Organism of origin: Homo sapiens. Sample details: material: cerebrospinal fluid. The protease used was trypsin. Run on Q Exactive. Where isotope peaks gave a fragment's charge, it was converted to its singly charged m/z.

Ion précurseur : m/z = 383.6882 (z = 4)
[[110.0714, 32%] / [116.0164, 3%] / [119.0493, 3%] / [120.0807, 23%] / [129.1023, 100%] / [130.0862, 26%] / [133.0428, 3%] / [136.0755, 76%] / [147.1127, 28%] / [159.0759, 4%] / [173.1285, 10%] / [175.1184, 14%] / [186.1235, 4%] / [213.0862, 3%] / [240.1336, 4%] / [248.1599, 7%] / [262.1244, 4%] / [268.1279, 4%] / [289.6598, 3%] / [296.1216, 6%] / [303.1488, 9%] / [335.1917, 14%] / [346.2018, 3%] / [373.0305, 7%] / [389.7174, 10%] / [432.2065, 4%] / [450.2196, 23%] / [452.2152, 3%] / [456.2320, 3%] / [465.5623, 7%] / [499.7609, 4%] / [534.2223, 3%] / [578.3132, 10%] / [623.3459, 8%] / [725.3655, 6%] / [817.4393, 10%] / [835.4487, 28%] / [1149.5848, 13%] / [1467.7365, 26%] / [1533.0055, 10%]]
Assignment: M[+15.9949]EKEYGSLKDSTK
ID confidence: near certain
Formula: C64H106N16O25S; Theoretical neutral mass: 1530.7236 Da; Precursor mass error: +0.1 ppm; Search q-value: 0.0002; Protein: Secretogranin-3 (SCG3, Q8WXD2); Location: 376-388; Observed mass: 1530.724 Da; Order not fixed by the main ion series: M1-E4
Interpreted peaks: 147.1127 is y1, 248.1599 is y2, 335.1917 is y3, 450.2196 is y4, 578.3132 is y5, 289.6598 is y5^2, 346.2018 is y6^2, 389.7174 is y7^2, 835.4487 is y8, 499.7609 is y9^2, 534.2223 is b4, 129.1023 is y1-H2O, 130.0862 is y1-NH3, 432.2065 is y4-H2O, 817.4393 is y8-H2O, 213.0862 is b2-CH4SO, 136.0755 is Y immonium